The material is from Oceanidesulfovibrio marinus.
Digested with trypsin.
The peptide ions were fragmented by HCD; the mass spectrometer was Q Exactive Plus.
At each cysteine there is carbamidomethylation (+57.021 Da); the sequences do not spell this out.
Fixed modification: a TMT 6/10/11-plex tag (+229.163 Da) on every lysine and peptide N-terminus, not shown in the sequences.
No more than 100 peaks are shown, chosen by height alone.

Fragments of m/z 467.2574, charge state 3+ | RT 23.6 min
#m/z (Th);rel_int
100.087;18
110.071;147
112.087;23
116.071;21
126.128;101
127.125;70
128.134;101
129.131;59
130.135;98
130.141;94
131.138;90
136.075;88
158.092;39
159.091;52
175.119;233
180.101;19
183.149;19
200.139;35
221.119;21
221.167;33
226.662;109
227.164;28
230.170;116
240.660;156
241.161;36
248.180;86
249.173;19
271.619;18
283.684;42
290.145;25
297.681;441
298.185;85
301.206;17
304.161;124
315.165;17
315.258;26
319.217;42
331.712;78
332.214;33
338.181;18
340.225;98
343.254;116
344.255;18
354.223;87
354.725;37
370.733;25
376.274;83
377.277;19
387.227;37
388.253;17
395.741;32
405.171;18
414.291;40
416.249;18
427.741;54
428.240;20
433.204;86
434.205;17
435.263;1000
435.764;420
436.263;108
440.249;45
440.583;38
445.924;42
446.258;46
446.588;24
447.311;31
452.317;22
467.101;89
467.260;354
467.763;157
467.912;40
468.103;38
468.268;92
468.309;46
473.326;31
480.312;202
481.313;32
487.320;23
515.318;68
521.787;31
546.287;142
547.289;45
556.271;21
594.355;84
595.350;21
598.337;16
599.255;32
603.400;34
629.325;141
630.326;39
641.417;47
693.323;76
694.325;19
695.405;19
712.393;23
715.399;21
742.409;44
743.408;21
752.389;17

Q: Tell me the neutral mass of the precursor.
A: Using (m/z − 1.00728) × 3, the mass is 1398.750 Da.

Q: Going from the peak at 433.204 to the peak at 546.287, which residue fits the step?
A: Taking the difference yields 113.083, in agreement with leucine or isoleucine (L/I), residue mass 113.084.

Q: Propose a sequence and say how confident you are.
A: LHNLM(+15.99)IEER
Estimated confidence: confident

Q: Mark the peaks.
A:
110.071 imm H
112.087 imm R-NH3
126.128 tag reporter
127.125 tag reporter
128.134 tag reporter
129.131 tag reporter
130.135 tag reporter
130.141 tag reporter
131.138 tag reporter
158.092 y1-NH3
175.119 y1
230.170 cleaved tag
240.660 b2++
241.161 b2++ M+1
297.681 b3++
298.185 b3++ M+1
304.161 y2
315.258 a1
343.254 b1
344.255 b1 M+1
354.223 b4++
354.725 b4++ M+1
427.741 b5++
428.240 b5++ M+1
433.204 y3
434.205 y3 M+1
445.924 p-CH4SO+++
446.258 p-CH4SO+++ M+1
446.588 p-CH4SO+++ M+2
452.317 a2
467.260 p+++
480.312 b2
481.313 b2 M+1
546.287 y4
547.289 y4 M+1
594.355 b3
629.325 y5-CH4SO
630.326 y5-CH4SO M+1
693.323 y5
694.325 y5 M+1
742.409 y6-CH4SO
743.408 y6-CH4SO M+1

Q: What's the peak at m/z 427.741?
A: The peak at m/z 427.741 is the ion b5++, which here means the first 5 residues (LHNLM), charge 2+.

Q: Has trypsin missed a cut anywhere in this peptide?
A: Zero missed sites.